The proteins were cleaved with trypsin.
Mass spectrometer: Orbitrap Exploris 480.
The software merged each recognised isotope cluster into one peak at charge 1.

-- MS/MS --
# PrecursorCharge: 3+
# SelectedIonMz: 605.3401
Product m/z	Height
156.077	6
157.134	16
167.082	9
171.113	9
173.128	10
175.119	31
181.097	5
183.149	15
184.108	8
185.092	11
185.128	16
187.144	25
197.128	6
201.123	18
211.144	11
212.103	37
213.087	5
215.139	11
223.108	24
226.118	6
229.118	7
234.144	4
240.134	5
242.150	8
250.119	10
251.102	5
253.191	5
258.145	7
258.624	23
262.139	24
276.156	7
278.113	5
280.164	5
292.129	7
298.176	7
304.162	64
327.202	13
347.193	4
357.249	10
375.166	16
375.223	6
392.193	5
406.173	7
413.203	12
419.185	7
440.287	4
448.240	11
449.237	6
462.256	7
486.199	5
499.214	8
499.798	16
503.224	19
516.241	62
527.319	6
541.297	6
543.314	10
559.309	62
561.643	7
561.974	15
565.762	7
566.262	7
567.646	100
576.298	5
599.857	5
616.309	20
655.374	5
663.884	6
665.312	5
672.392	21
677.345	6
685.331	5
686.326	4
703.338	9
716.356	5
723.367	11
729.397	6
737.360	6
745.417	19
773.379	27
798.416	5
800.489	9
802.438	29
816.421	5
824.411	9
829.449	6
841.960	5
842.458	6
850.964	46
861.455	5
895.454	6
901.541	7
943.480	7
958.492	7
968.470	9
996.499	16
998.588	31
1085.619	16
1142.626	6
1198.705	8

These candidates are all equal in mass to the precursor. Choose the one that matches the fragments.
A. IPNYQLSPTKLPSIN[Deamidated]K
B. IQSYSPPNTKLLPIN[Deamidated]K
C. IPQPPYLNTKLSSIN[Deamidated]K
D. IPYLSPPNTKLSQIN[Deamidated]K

A fits best.

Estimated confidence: very strong
Peak labels:
| m/z | ion |
|---|---|
| 183.149 | a2 |
| 211.144 | b2 |
| 262.139 | y2 |
| 280.164 | int(LSP-H2O) |
| 298.176 | int(LSP) |
| 327.202 | int(PTK) |
| 375.166 | int(PNY) |
| 375.223 | y3 |
| 406.173 | int(NYQ) |
| 413.203 | int(PSIN[Deamidated]) |
| 440.287 | int(PTKL) |
| 462.256 | y4 |
| 499.798 | y9²⁺ |
| 503.224 | int(PNYQ) |
| 541.297 | y5-H2O |
| 543.314 | y10²⁺ |
| 559.309 | y5 |
| 567.646 | y15³⁺ |
| 599.857 | y11²⁺ |
| 616.309 | b5 |
| 663.884 | y12²⁺ |
| 672.392 | y6 |
| 703.338 | int(PNYQLS) |
| 729.397 | b6 |
| 745.417 | y13²⁺ |
| 798.416 | b7-H2O |
| 800.489 | y7 |
| 802.438 | y14²⁺ |
| 816.421 | b7 |
| 841.960 | y15-H2O²⁺ |
| 842.458 | y15-NH3²⁺ |
| 850.964 | y15²⁺ |
| 901.541 | y8 |
| 998.588 | y9 |
| 1085.619 | y10 |
| 1142.626 | b10 |
| 1198.705 | y11 |